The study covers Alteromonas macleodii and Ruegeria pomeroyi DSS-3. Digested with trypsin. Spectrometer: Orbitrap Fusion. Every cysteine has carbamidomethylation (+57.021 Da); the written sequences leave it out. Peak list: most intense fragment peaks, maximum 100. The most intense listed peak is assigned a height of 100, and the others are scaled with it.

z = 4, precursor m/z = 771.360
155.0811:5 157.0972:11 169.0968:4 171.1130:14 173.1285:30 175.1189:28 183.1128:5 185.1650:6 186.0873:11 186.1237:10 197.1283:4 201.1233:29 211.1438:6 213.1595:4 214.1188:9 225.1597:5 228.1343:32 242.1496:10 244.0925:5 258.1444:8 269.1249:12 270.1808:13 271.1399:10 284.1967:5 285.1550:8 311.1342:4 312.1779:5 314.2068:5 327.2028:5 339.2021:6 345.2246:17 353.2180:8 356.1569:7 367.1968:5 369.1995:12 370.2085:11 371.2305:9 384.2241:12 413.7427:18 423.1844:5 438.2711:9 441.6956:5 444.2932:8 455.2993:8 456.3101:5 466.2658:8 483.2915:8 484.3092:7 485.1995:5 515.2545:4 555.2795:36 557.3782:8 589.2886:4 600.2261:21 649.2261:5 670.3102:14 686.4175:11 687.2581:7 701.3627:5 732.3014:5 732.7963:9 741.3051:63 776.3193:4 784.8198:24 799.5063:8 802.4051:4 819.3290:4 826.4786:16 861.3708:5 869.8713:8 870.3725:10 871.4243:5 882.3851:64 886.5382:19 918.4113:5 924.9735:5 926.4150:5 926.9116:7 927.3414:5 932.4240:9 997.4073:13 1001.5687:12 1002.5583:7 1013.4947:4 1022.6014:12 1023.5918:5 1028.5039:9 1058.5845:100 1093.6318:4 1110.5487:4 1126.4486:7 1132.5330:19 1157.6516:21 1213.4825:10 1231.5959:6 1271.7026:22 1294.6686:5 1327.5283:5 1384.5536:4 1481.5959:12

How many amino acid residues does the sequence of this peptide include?
Residues: 30.

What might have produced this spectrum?
TVLGLGCSTAGDVLGLSPGNSEDPDDWGHR [firm]

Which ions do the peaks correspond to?
155.0811: int PG
171.1130: int LG
173.1285: a2
175.1189: y1
183.1128: b2-H2O
185.1650: int VL-CO
201.1233: b2
213.1595: int VL
228.1343: int GLG
244.0925: int AGD
258.1444: int GLS
269.1249: int PGN
284.1967: int LGL
312.1779: y2
314.2068: b3
353.2180: b4-H2O
356.1569: int SPGN
369.1995: y3
371.2305: b4
441.6956: y7^2
484.3092: b5
485.1995: int PGNSE
555.2795: y4
600.2261: int PGNSED
670.3102: y5
701.3627: b7
732.3014: y13-H2O^2
732.7963: y13-NH3^2
741.3051: y13^2
784.8198: y14^2
861.3708: y16-NH3^2
869.8713: y16^2
870.3725: y16^2+i
871.4243: b9-H2O
882.3851: y7
926.4150: y17^2
926.9116: y17^2+i
997.4073: y8
1126.4486: y9
1132.5330: b12
1213.4825: y10
1231.5959: b13
1327.5283: y11
1384.5536: y12
1481.5959: y13
Likely also present: GVINVGDSIEIVGIR [z=2] - b2 157.0972, b3 270.1808, y3 345.2246, b4 384.2241, y4 444.2932, b5 483.2915, y5 557.3782, y6 686.4175, y7 799.5063, y8 886.5382, y10 1058.5845, y11 1157.6516